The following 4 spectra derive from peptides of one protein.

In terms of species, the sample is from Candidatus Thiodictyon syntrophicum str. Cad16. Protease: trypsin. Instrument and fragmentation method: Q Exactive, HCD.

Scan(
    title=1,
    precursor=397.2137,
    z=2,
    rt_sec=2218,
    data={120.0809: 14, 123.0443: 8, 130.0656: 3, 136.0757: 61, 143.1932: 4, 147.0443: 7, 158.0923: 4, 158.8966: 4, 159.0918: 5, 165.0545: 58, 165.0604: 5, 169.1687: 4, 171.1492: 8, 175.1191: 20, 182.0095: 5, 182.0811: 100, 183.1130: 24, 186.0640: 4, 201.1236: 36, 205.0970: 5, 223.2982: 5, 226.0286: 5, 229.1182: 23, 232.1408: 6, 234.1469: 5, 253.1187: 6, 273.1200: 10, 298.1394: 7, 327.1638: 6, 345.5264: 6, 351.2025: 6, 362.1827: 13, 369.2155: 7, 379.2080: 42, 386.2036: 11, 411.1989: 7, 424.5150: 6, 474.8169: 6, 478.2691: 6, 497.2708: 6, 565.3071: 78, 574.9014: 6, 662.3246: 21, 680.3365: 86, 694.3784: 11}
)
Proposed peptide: IDSVFGR
Estimated probability: 99%
Explained peaks: 175.1191 = y(1) +R, 232.1408 = y(2) +G, 379.2080 = y(3) +F, 565.3071 = y(5) +SV, 680.3365 = y(6) +D, 229.1182 = b(2) +ID, 158.0923 = y(1)-NH3, 362.1827 = y(3)-NH3, 662.3246 = y(6)-H2O, 298.1394 = b(3)-H2O, 201.1236 = a(2), 205.0970 = FG internal, 120.0809 = F immonium

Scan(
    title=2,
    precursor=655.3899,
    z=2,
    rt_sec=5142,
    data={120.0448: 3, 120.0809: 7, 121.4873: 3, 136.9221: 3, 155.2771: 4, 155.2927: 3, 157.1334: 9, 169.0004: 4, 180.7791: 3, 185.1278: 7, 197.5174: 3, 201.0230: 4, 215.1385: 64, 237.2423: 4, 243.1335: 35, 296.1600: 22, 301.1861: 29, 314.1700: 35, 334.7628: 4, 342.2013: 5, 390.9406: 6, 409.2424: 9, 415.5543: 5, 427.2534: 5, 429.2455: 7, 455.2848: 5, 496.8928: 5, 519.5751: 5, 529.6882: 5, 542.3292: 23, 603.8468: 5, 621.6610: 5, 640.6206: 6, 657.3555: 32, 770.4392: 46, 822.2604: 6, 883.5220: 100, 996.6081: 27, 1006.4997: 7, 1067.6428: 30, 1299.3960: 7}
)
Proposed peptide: EIAILLDLQGPK
Estimated probability: 99%
Explained peaks: 301.1861 = y(3) +GPK, 429.2455 = y(4) +Q, 542.3292 = y(5) +L, 657.3555 = y(6) +D, 770.4392 = y(7) +L, 883.5220 = y(8) +L, 996.6081 = y(9) +I, 1067.6428 = y(10) +A, 243.1335 = b(2) +EI, 314.1700 = b(3) +A, 427.2534 = b(4) +I, 296.1600 = b(3)-H2O, 409.2424 = b(4)-H2O, 215.1385 = a(2), 157.1334 = IA-CO internal, 185.1278 = IA internal, 342.2013 = LLD internal, 455.2848 = ILLD internal

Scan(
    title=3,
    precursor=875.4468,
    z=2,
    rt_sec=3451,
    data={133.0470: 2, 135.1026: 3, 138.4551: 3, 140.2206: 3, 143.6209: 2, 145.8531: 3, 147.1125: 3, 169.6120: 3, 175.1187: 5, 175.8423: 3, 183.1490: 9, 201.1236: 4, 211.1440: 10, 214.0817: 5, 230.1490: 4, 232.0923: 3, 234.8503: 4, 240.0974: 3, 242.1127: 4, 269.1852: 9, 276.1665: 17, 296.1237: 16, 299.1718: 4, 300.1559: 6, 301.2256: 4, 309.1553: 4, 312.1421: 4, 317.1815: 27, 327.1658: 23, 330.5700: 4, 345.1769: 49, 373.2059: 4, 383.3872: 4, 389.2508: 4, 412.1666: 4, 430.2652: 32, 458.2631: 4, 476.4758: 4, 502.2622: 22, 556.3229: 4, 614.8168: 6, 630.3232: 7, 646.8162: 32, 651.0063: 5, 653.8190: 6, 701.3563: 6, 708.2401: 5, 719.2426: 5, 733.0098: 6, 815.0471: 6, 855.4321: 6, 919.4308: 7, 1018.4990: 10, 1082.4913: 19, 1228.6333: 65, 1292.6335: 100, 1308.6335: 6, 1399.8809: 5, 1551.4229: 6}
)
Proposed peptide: ISSGIPIYAM[+15.9949]AGAPETR
Estimated probability: 99%
Explained peaks: 175.1187 = y(1) +R, 276.1665 = y(2) +T, 502.2622 = y(4) +PE, 630.3232 = y(6) +GA, 701.3563 = y(7) +A, 919.4308 = y(9) +AM[+15.9949], 1082.4913 = y(10) +Y, 1292.6335 = y(12) +PI, 646.8162 = y(12)++, 201.1236 = b(2) +IS, 345.1769 = b(4) +SG, 458.2631 = b(5) +I, 855.4321 = y(9)-CH4SO, 1018.4990 = y(10)-CH4SO, 1228.6333 = y(12)-CH4SO, 614.8168 = y(12)-CH4SO++, 327.1658 = b(4)-H2O, 317.1815 = a(4), 430.2652 = a(5), 183.1490 = IP-CO internal, 211.1440 = IP internal, 214.0817 = SSG-H2O internal, 232.0923 = SSG internal

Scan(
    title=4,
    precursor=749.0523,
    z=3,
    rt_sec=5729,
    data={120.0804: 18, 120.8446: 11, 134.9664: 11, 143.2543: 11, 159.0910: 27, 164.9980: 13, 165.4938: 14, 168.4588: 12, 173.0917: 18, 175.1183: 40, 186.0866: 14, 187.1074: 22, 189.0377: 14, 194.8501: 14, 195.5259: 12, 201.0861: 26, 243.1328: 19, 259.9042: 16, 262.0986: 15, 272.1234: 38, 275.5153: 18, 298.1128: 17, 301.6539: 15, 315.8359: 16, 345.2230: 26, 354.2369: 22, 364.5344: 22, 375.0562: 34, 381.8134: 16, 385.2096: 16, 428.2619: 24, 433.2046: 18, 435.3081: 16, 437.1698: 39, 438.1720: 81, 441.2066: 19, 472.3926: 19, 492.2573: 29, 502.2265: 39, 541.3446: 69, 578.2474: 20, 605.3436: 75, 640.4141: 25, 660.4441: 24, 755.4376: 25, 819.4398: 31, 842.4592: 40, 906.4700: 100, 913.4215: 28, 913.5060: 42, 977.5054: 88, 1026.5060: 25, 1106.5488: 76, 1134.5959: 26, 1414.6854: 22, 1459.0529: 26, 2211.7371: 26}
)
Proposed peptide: AEALNAVDEIIEASDVIM[+15.9949]VAR
Estimated probability: 99%
Explained peaks: 175.1183 = y(1) +R, 345.2230 = y(3) +VA, 492.2573 = y(4) +M[+15.9949], 605.3436 = y(5) +I, 819.4398 = y(7) +DV, 906.4700 = y(8) +S, 977.5054 = y(9) +A, 1106.5488 = y(10) +E, 201.0861 = b(2) +AE, 272.1234 = b(3) +A, 385.2096 = b(4) +L, 913.4215 = b(9), 1026.5060 = b(10) +I, 428.2619 = y(4)-CH4SO, 541.3446 = y(5)-CH4SO, 640.4141 = y(6)-CH4SO, 755.4376 = y(7)-CH4SO, 913.5060 = y(9)-CH4SO, 173.0917 = a(2)

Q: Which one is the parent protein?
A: Pyruvate kinase (THSYN_04830, A0A2K8U431).

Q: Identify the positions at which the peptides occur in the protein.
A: EIAILLDLQGPK (61-72), AEALNAVDEIIEASDVIMVAR (224-244), IDSVFGR (346-352), ISSGIPIYAMAGAPETR (389-405).

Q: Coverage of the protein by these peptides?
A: The protein has 480 residues and they cover 57 of them (12%).